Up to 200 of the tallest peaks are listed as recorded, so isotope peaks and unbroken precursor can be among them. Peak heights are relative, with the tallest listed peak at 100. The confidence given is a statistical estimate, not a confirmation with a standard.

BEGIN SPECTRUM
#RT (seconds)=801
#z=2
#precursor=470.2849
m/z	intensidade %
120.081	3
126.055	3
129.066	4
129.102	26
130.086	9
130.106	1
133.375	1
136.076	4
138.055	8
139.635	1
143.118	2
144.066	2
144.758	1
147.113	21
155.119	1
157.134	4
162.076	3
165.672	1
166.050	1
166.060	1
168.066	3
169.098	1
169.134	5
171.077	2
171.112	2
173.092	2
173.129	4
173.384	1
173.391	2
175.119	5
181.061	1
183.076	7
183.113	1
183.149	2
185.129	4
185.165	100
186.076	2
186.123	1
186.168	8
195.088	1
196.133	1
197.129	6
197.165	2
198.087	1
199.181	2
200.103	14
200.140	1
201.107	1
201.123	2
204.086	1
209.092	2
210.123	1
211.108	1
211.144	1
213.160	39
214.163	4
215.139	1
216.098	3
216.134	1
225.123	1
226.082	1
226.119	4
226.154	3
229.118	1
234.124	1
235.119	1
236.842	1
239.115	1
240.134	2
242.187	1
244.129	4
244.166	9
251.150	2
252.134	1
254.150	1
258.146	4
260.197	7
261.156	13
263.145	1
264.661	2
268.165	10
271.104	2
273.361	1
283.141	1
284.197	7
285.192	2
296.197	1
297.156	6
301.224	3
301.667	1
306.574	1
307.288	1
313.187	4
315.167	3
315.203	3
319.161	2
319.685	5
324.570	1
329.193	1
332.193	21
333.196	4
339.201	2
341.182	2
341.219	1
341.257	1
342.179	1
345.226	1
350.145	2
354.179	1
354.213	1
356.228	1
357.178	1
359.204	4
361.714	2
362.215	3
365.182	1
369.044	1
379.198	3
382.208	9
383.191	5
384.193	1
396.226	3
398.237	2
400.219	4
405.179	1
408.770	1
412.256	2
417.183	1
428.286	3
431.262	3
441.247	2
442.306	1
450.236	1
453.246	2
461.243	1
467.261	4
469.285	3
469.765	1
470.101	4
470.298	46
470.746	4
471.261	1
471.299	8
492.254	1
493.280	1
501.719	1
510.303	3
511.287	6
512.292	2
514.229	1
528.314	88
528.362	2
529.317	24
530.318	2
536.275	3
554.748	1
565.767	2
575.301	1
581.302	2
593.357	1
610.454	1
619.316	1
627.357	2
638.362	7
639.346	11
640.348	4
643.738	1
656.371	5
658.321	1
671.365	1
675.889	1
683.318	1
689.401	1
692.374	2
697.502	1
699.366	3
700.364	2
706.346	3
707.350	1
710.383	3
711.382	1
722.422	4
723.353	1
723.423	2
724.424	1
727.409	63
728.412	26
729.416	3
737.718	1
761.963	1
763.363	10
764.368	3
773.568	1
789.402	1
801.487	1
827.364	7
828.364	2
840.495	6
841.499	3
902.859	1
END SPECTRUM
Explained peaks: y1 147.113 | y2 261.156 | y3 332.193 | y4 431.262 | y4²⁺ 216.134 | y5 528.314 | y5²⁺ 264.661 | y6 656.371 | y7 727.409 | y8 840.495 | b2 213.160 | b3 284.197 | b4 412.256 | y1-H2O 129.102 | y1-NH3 130.086 | y2-NH3 244.129 | y3-NH3 315.167 | y5-NH3 511.287 | y6-NH3 639.346 | y7-NH3 710.383 | a2 185.165 | int. VA-CO 143.118 | int. IA-CO 157.134 | int. PV-CO 169.134 | int. VA 171.112 | int. IA 185.129 | int. PV 197.129 | int. AQ 200.103 | int. QP 226.119 | int. PVA 268.165 | int. AQP 297.156 | int. IAQ 313.187 | int. PVAN 382.208 | int. AQPV 396.226 | y1-H2O iso1 130.106 | a2 iso1 186.168 | int. AQ iso1 201.107 | b2 iso1 214.163 | y3 iso1 333.196 | y5-NH3 iso1 512.292 | y5 iso1 529.317 | y5 iso2 530.318 | y6-NH3 iso1 640.348 | y7-NH3 iso1 711.382 | y7 iso1 728.412 | y7 iso2 729.416 | y8 iso1 841.499
Putative IDs:
1) VIAQPVANK | 0.99
Modified residues: none
Intensity explained: 61%
Bond coverage: 8 of 8
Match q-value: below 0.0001

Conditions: Recorded for this sample: organism: human gut microbiota; material: fecal microbes (stool). The protease here was trypsin. Spectra were acquired by HCD fragmentation; the instrument was Orbitrap Fusion.